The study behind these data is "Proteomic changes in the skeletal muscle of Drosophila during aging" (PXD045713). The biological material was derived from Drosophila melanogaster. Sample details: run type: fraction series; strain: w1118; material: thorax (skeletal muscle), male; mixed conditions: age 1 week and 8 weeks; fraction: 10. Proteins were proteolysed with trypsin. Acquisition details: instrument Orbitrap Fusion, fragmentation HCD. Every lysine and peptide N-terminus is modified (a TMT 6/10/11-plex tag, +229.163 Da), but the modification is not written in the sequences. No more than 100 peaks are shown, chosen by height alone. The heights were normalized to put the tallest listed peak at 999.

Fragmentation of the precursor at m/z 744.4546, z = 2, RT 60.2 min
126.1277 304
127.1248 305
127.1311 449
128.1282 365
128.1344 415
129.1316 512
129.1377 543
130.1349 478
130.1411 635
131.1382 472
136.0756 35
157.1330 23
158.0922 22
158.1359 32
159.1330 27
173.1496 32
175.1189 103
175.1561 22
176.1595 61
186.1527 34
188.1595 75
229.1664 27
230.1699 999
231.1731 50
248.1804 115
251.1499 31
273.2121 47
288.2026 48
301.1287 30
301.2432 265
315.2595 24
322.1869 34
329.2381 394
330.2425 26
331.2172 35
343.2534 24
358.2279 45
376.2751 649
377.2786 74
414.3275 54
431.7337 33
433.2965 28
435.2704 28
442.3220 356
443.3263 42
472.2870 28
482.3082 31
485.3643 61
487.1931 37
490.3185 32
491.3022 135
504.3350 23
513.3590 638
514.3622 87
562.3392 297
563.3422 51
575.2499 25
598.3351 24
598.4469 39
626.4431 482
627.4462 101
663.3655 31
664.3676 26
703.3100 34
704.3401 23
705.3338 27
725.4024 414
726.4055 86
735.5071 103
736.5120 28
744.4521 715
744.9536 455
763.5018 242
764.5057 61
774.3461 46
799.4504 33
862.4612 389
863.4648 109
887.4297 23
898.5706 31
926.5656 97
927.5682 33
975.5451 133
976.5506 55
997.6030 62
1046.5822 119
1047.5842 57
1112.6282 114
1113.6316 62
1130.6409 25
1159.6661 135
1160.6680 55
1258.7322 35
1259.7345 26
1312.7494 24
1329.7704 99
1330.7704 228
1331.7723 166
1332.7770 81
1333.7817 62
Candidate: VLALHYADK
Chance of being right: 0.99
PTMs: only the fixed ones
Calculated monoisotopic mass: 1486.8913 Da
Intensity explained: 87%
Backbone bonds with an ion: 8 of 8
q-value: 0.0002
From protein: Retrovirus-related Gag polyprotein from transposon opus (gag, Q8I7Q0)
Precursor neutral mass: 1486.895 Da
Peaks accounted for: 376.2751 is y(1), 491.3022 is y(2), 562.3392 is y(3), 725.4024 is y(4), 862.4612 is y(5), 431.7337 is y(5)++, 975.5451 is y(6), 1046.5822 is y(7), 1159.6661 is y(8), 329.2381 is b(1), 442.3220 is b(2), 513.3590 is b(3), 626.4431 is b(4), 763.5018 is b(5), 926.5656 is b(6), 997.6030 is b(7), 1112.6282 is b(8), 301.2432 is a(1), 414.3275 is a(2), 485.3643 is a(3), 598.4469 is a(4), 735.5071 is a(5), 898.5706 is a(6), 744.4521 is precursor++, 251.1499 is internal LH, 301.1287 is internal HY, 322.1869 is internal ALH, 435.2704 is internal LALH, 487.1931 is internal HYAD, 136.0756 is Imm-Y, 230.1699 is cleaved tag, 126.1277 is tag reporter, 127.1248 is tag reporter, 127.1311 is tag reporter, 128.1282 is tag reporter, 128.1344 is tag reporter, 129.1316 is tag reporter, 129.1377 is tag reporter, 130.1349 is tag reporter, 130.1411 is tag reporter, 131.1382 is tag reporter, 231.1731 is cleaved tag 13C, 330.2425 is b(1) 13C, 377.2786 is y(1) 13C, 443.3263 is b(2) 13C, 514.3622 is b(3) 13C, 563.3422 is y(3) 13C, 627.4462 is b(4) 13C, 726.4055 is y(4) 13C, 736.5120 is a(5) 13C, 744.9536 is precursor++ 13C, 764.5057 is b(5) 13C, 863.4648 is y(5) 13C, 927.5682 is b(6) 13C, 976.5506 is y(6) 13C, 1047.5842 is y(7) 13C, 1113.6316 is b(8) 13C, 1160.6680 is y(8) 13C